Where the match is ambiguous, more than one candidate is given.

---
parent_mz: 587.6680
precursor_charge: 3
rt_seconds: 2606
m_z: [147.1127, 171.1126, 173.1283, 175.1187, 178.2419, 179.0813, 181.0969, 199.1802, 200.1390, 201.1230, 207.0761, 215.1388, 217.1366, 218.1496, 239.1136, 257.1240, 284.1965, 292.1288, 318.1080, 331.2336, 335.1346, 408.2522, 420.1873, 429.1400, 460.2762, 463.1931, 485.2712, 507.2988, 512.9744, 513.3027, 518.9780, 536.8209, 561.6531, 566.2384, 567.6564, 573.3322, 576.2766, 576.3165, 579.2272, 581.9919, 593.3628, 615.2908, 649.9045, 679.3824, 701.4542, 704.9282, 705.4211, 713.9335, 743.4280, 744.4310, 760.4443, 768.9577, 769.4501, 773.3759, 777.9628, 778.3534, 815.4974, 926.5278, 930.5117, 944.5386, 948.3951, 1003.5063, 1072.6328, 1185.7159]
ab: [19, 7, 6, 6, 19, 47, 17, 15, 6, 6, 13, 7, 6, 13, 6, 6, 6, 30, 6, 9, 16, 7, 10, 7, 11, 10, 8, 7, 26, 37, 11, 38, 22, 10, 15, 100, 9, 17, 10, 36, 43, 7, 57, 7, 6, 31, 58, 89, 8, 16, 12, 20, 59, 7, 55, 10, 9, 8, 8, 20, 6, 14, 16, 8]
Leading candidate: (carb)-YQQLIKENLKEIAK (0.75); else something unlisted (0.25)
Observed mass: 1759.982 Da
Matched peaks: y1 at 147.1127 | a1 at 179.0813 | y2-H2O at 200.1390 | y2-NH3 at 201.1230 | b1 at 207.0761 | y2 at 218.1496 | int QQ at 257.1240 | b2-NH3 at 318.1080 | y3 at 331.2336 | b2 at 335.1346 | y7^2+ at 408.2522 | y4 at 460.2762 | b3 at 463.1931 | int IKEN at 485.2712 | y13^3+ at 518.9780 | y9^2+ at 536.8209 | b4 at 576.2766 | precursor-NH3^3+ at 581.9919 | y10^2+ at 593.3628 | y11^2+ at 649.9045 | y6 at 701.4542 | y12-H2O^2+ at 704.9282 | y12-NH3^2+ at 705.4211 | y12^2+ at 713.9335 | y13-H2O^2+ at 768.9577 | y13-NH3^2+ at 769.4501 | y13^2+ at 777.9628 | y7 at 815.4974 | y8-H2O at 926.5278 | y8 at 944.5386 | y9 at 1072.6328 | y10 at 1185.7159

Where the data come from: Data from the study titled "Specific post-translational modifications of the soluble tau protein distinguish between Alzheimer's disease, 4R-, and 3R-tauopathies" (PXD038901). Sample origin: Homo sapiens. Proteins were digested with trypsin. Instrument: Orbitrap Fusion Lumos (fragmentation by HCD).